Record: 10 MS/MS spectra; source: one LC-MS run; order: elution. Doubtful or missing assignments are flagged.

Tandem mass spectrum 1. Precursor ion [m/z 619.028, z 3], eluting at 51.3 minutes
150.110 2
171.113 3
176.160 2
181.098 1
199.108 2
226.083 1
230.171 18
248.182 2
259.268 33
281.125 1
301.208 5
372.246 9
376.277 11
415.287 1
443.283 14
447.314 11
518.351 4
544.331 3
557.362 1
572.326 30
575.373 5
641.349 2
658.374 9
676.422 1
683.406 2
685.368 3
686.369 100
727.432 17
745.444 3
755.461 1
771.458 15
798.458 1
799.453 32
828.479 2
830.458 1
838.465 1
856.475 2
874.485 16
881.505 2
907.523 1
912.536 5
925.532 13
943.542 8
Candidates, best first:
* [+229.1629]-AAAENIIPTS[-18.0106]TGAAK[+229.1629] (prob. 0.50)
* [+229.1629]-AAAENIIPT[-18.0106]STGAAK[+229.1629] (prob. 0.30)
* [+229.1629]-AAAENIIPTST[-18.0106]GAAK[+229.1629] (prob. 0.10)
Taxon: Bacillus subtilis
Annotation, taking the likeliest candidate: internal-PT-28 (171.113), internal-PT-18 (181.098), internal-PT (199.108), tag ion (230.171), b(1) (301.208), b(2) (372.246), y(1) (376.277), a(3) (415.287), b(3) (443.283), y(2) (447.314), y(3) (518.351), a(4) (544.331), y(4)-18 (557.362), b(4) (572.326), y(4) (575.373), a(5) (658.374), y(5) (676.422), b(5) (686.369), y(6)-18 (727.432), y(6) (745.444), a(6) (771.458), b(6) (799.453), y(7)-18 (828.479), b(7) (912.536), y(8)-18 (925.532), y(8) (943.542)

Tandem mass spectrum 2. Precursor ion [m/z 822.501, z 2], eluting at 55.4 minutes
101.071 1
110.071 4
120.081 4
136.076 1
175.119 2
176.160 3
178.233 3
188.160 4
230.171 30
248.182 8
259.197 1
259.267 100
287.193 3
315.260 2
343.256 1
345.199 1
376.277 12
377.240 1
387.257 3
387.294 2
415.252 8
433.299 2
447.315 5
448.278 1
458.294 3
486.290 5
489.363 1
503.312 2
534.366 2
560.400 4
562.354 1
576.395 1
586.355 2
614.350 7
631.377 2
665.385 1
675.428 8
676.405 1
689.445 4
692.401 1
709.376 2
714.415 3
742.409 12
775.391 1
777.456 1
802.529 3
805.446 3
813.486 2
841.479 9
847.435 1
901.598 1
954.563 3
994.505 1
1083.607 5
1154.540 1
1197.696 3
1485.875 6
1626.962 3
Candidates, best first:
* [+229.1629]-GQAQQVIELAK[+229.1629] isolated at M+1 (prob. 0.99)
Taxon: Bacillus subtilis
Annotation: Q immonium (101.071), tag ion (230.171), a(1) (259.197), b(1) (287.193), y(1) (376.277), a(2) (387.257), b(2) (415.252), y(2) (447.315), a(3) (458.294), b(3) (486.290), y(3) (560.400), a(4) (586.355), b(4) (614.350), y(4) (689.445), a(5) (714.415), b(5) (742.409), y(5) (802.529), precursor-17(2+) (813.486), b(6) (841.479), y(6) (901.598), b(7) (954.563), b(8) (1083.607)

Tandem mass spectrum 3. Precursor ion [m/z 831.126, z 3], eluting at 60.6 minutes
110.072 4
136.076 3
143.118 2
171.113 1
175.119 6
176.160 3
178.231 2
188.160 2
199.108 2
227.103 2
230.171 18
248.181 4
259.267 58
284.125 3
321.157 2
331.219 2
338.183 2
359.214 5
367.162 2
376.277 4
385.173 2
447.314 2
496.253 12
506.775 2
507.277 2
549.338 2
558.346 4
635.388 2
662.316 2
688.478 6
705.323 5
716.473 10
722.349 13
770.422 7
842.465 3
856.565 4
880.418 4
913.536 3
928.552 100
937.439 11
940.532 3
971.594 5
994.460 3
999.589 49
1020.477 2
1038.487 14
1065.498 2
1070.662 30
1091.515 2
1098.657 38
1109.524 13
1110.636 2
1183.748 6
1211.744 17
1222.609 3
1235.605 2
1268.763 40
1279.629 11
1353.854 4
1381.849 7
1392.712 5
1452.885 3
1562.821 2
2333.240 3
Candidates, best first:
* [+229.1629]-EK[+229.1629]PDAVLGLATGGTPEGTYR isolated at M+1 (prob. 0.99)
Taxon: Bacillus subtilis
Annotation: Y immonium (136.076), internal-AV-28 (143.118), internal-AV (171.113), y(1) (175.119), internal-TP (199.108), internal-PE (227.103), tag ion (230.171), internal-PDA (284.125), y(2)-17 (321.157), a(1) (331.219), y(2) (338.183), b(1) (359.214), internal-GTPE (385.173), y(4) (496.253), a(2) (688.478), y(6)-17 (705.323), b(2) (716.473), y(6) (722.349), y(8) (880.418), b(4) (928.552), y(9) (937.439), a(5) (971.594), b(5) (999.589), y(10)-18 (1020.477), y(10) (1038.487), a(6) (1070.662), y(11)-18 (1091.515), b(6) (1098.657), y(11) (1109.524), a(7) (1183.748), b(7) (1211.744), y(12) (1222.609), b(8) (1268.763), y(13) (1279.629), a(9) (1353.854), b(9) (1381.849), y(14) (1392.712), b(10) (1452.885), y(16) (1562.821)

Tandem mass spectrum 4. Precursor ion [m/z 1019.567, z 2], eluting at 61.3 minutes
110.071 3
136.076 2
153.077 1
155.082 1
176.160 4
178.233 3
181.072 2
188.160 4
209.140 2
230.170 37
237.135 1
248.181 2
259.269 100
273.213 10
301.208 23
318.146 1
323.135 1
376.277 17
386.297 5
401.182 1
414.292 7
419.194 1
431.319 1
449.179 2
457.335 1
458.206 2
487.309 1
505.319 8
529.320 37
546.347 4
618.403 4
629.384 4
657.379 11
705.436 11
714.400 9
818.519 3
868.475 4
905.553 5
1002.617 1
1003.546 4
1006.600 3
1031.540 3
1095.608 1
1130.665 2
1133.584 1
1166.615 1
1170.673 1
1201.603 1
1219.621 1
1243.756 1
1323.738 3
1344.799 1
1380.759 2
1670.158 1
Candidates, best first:
* [+229.1629]-AIDQGPGYTSISLEK[+229.1629] isolated at M+1 (prob. 0.99)
Taxon: Bacillus subtilis
Annotation: Y immonium (136.076), internal-GP (155.082), tag ion (230.170), a(1) (273.213), b(1) (301.208), internal-PGY (318.146), y(1) (376.277), a(2) (386.297), b(2) (414.292), internal-PGYT (419.194), y(2)-18 (487.309), y(2) (505.319), b(3) (529.320), y(3) (618.403), a(4) (629.384), b(4) (657.379), y(4) (705.436), b(5) (714.400), y(5) (818.519), b(7) (868.475), y(6) (905.553), a(8) (1003.546), y(7) (1006.600), b(8) (1031.540), b(10)-18 (1201.603), b(10) (1219.621), y(10) (1323.738), y(11) (1380.759)

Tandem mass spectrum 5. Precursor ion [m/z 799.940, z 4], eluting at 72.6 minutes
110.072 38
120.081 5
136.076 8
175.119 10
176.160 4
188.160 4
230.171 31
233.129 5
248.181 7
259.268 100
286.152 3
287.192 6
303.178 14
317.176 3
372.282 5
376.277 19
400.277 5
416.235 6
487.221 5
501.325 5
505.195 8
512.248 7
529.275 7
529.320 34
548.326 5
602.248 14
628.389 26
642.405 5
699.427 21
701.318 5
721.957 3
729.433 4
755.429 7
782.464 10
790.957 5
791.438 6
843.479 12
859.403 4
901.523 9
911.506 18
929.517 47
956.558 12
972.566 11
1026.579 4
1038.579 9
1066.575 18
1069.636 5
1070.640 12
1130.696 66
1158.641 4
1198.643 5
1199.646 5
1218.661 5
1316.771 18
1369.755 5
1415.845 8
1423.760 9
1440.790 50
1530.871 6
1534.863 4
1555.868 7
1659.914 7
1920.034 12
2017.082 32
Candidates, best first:
* [+229.1629]-DALVATEHLPPYEDVWPQK[+229.1629]GDK[+229.1629] isolated at M+1 (prob. 0.99)
Taxon: Bacillus subtilis
Annotation: H immonium (110.072), Y immonium (136.076), tag ion (230.171), y(1) (376.277), b(2) (416.235), internal-PPYE (487.221), a(3) (501.325), internal-PYED (505.195), b(3) (529.320), y(3) (548.326), internal-PPYED (602.248), b(4) (628.389), b(5) (699.427), internal-PPYEDV (701.318), internal-PQK[+229.1629]GD (755.429), b(6)-18 (782.464), a(7) (901.523), b(7)-18 (911.506), b(7) (929.517), a(8) (1038.579), b(8) (1066.575), y(6) (1130.696), y(16)(2+) (1198.643), y(7) (1316.771), y(8) (1415.845), y(9) (1530.871), y(10) (1659.914), y(12) (1920.034), y(13) (2017.082)

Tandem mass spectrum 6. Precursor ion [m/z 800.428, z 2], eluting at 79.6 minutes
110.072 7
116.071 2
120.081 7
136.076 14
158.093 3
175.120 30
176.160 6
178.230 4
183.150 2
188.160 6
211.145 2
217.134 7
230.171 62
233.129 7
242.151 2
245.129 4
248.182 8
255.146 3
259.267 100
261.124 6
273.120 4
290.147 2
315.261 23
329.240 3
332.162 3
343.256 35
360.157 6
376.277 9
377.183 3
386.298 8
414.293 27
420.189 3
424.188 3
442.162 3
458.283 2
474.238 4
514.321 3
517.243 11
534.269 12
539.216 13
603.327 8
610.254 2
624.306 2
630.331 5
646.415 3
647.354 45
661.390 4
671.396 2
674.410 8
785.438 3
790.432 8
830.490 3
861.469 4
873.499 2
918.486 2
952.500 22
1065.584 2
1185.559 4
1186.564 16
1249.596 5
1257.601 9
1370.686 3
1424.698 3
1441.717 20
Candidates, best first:
* [+229.1629]-LAPYYDLPFDR isolated at M+1 (prob. 0.99)
Taxon: Bacillus subtilis
Annotation: F immonium (120.081), Y immonium (136.076), y(1)-17 (158.093), y(1) (175.120), internal-LP-28 (183.150), internal-LP (211.145), internal-PF-28 (217.134), tag ion (230.171), internal-PY-28 (233.129), internal-PF (245.129), internal-PY (261.124), y(2)-17 (273.120), y(2) (290.147), a(1) (315.261), internal-APY (332.162), b(1) (343.256), internal-PFD (360.157), a(2) (386.298), b(2) (414.293), y(3)-17 (420.189), internal-PYY (424.188), internal-YYD (442.162), y(4)-17 (517.243), y(4) (534.269), internal-PYYD (539.216), y(5)-17 (630.331), a(4) (646.415), y(5) (647.354), b(4) (674.410), b(6) (952.500), b(7) (1065.584), y(9) (1185.559), y(9)+i (1186.564)

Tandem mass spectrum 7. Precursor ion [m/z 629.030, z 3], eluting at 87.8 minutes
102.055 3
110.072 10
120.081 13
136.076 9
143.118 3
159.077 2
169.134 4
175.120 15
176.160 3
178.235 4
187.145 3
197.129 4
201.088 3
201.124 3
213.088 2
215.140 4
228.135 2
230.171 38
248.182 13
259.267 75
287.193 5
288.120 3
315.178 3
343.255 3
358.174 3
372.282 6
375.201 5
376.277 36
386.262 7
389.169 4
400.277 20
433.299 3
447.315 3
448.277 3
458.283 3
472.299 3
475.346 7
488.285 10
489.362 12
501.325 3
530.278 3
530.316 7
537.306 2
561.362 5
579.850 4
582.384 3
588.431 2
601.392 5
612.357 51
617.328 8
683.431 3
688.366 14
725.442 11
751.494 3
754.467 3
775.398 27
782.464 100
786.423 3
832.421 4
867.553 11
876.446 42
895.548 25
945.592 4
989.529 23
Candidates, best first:
* [+229.1629]-GLPDLGIITSAEIAER isolated at M+1 (prob. 0.99)
Taxon: Bacillus subtilis
Annotation: E immonium (102.055), internal-SA (159.077), y(1) (175.120), internal-IT-28 (187.145), internal-IT-18 (197.129), internal-AE (201.088), internal-PD (213.088), internal-IT (215.140), tag ion (230.171), b(1) (287.193), internal-SAE (288.120), y(3)-17 (358.174), a(2) (372.282), y(3) (375.201), internal-TSAE (389.169), b(2) (400.277), y(4) (488.285), b(4) (612.357), y(5) (617.328), y(6) (688.366), b(5) (725.442), a(6) (754.467), y(7) (775.398), b(6) (782.464), a(7) (867.553), y(8) (876.446), b(7) (895.548), y(9) (989.529)

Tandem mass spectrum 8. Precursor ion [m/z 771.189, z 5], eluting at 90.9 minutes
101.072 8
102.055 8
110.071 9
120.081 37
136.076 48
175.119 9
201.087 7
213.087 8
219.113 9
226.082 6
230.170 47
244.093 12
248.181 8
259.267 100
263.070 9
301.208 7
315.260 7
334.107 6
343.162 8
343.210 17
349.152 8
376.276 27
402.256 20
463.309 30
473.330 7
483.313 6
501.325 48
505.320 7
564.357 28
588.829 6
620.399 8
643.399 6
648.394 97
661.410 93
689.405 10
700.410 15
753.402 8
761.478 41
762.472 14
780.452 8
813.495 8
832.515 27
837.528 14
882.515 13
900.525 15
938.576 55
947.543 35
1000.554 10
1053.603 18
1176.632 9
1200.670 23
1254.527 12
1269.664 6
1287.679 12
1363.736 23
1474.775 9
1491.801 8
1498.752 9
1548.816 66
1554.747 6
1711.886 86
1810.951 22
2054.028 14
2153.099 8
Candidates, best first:
* [+229.1629]-ATVFIADM[+15.9949]EQFAEVNEVYGQYFDTHK[+229.1629]PAR isolated at M+1 (prob. 0.98)
Taxon: Bacillus subtilis
Annotation: Q immonium (101.072), E immonium (102.055), H immonium (110.071), F immonium (120.081), Y immonium (136.076), y(1) (175.119), internal-AE (201.087), internal-FA (219.113), internal-NE-18 (226.082), tag ion (230.170), internal-NE (244.093), internal-DM[+15.9949] (263.070), b(1) (301.208), internal-ADM[+15.9949] (334.107), internal-EVN (343.162), y(3) (343.210), internal-YGQ (349.152), b(2) (402.256), a(3) (473.330), b(3)-18 (483.313), b(3) (501.325), a(4) (620.399), b(4) (648.394), b(5) (761.478), b(6) (832.515), y(5) (837.528), y(6) (938.576), b(7) (947.543), y(7) (1053.603), y(8) (1200.670), b(10)-64 (1287.679), y(9) (1363.736), y(10)-17 (1474.775), y(10) (1491.801), b(11) (1498.752), y(11) (1548.816), y(12) (1711.886), y(13) (1810.951), y(15) (2054.028), y(16) (2153.099)

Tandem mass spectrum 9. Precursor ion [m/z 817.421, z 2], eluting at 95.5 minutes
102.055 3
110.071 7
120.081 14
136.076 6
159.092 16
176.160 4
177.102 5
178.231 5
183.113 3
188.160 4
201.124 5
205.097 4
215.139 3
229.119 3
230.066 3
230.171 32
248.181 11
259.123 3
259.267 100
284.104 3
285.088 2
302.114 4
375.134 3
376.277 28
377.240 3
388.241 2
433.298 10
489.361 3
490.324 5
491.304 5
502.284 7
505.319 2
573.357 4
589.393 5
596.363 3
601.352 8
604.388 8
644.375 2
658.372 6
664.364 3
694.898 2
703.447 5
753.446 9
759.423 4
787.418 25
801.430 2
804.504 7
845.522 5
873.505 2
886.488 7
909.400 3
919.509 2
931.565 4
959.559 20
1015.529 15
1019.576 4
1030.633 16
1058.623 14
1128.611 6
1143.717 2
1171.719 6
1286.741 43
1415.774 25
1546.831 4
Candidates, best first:
* [+229.1629]-SANVGEVELWNW isolated at M+1 (prob. 0.98)
Taxon: Bacillus subtilis
Annotation: E immonium (102.055), W immonium (159.092), y(1) (205.097), tag ion (230.171), y(2)-17 (302.114), b(2) (388.241), b(3) (502.284), a(4) (573.357), b(4) (601.352), b(5) (658.372), a(6) (759.423), b(6) (787.418), b(7) (886.488), b(8) (1015.529), b(9) (1128.611)

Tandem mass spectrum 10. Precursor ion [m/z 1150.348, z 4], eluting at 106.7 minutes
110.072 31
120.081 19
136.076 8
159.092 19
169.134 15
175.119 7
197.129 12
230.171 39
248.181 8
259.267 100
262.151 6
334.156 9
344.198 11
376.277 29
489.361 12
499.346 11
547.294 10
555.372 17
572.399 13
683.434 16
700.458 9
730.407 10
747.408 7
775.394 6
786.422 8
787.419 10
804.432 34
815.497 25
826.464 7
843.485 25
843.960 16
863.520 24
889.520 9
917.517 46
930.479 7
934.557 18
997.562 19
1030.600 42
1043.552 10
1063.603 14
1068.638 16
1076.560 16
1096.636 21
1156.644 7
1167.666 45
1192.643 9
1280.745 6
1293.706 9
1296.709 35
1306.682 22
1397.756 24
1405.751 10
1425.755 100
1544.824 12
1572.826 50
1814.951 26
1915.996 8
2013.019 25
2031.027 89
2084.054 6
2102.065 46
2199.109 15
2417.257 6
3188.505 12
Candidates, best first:
* [+229.1629]-RSEQLPGVAEEFLETDAPVFWAQQGLVNEEAYQM[+15.9949]LK[+229.1629] isolated at M+1 (prob. 0.75)
* [+229.1629]-RSEQLPGVAEEFLETDAPVFWAQQGLVN[+0.9840]EEAYQM[+15.9949]LK[+229.1629] (prob. 0.05)
Annotation, taking the likeliest candidate: F immonium (120.081), Y immonium (136.076), W immonium (159.092), internal-PV-28 (169.134), internal-PV (197.129), tag ion (230.171), internal-FW (334.156), internal-PVF (344.198), y(1) (376.277), y(2) (489.361), y(3)-64 (572.399), y(4)-64 (700.458), b(4) (730.407), a(5) (815.497), b(5)-17 (826.464), b(5) (843.485), y(5)-64 (863.520), y(6)-64 (934.557), b(7) (997.562), y(7)-64 (1063.603), a(8) (1068.638), b(8) (1096.636), b(9) (1167.666), y(8)-64 (1192.643), b(10) (1296.709), y(9)-64 (1306.682), a(11) (1397.756), y(10)-64 (1405.751), b(11) (1425.755), a(12) (1544.824), b(12) (1572.826), b(14) (1814.951), b(15) (1915.996), b(16)-18 (2013.019), b(16) (2031.027), b(17)-18 (2084.054), b(17) (2102.065), b(18) (2199.109)

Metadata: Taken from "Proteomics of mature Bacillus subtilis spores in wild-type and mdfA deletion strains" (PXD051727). The specimen is from Bacillus subtilis PY79. Recorded for this sample: strain: PY79; material: mature spores; extract: high pH reversed-phase peptide fraction; fraction: 4. Enzyme: trypsin. Run on Orbitrap Fusion.